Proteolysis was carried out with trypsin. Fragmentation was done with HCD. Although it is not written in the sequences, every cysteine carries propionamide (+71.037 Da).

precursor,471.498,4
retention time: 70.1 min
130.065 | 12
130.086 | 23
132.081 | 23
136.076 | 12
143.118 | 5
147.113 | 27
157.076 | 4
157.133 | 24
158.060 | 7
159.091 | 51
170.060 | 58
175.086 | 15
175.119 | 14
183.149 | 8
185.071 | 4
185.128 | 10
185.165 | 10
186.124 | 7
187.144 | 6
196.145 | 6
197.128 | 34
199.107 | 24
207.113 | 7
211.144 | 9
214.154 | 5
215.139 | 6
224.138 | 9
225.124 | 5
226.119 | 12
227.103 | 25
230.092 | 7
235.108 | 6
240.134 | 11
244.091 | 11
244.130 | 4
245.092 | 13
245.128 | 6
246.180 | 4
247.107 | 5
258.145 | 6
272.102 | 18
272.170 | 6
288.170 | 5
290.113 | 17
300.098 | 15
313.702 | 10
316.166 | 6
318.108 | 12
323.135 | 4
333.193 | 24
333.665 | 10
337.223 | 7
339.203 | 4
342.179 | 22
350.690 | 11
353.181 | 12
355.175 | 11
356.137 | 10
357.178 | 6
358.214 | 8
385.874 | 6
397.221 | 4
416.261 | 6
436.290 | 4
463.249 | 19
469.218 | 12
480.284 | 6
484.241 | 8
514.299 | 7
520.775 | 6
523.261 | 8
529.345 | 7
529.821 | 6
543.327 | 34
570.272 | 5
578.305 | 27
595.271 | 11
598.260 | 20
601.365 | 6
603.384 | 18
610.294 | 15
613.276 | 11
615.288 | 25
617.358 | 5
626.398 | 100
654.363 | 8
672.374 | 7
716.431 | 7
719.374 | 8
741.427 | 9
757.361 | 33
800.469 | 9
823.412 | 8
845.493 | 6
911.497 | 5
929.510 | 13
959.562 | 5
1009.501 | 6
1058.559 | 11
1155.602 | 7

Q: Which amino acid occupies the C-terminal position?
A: Lysine, i.e. K.

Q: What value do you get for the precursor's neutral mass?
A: Evaluating 4 × (m/z − 1.00728) gives 1881.963 Da.

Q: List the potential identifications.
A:
#1 WGKNEIPEEKEPLWK 99%

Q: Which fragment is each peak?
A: 159.09 imm W, 543.33 y4, 578.31 y9^2, 147.11 y1, 615.29 b5, 333.19 y2, 130.09 y1-17, 598.26 b5-17, 929.51 y7, 469.22 b4-17, 355.18 b3-17, 1058.56 y8, 800.47 y6, 654.36 y5-18, 484.24 PEEK internal, 672.37 y5, 1155.60 y9, 357.18 NEI internal, 272.17 y4^2, 316.17 y2-17, 385.87 y9^3, 520.78 y8-18^2, 911.50 y7-18, 397.22 PLW internal

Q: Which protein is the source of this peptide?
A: Plasma membrane ATPase (PANT1444_LOCUS19068, A0A7S0I0Q1, Phaeocystis antarctica), residues 39 to 53.

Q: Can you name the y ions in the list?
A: y1, y2, y4, y5, y6, y7, y8 and y9.

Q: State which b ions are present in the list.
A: b5.

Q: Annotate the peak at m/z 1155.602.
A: Ion: y9. m/z: 1155.602. Corresponds to the last 9 residues (PEEKEPLWK), charge 1+.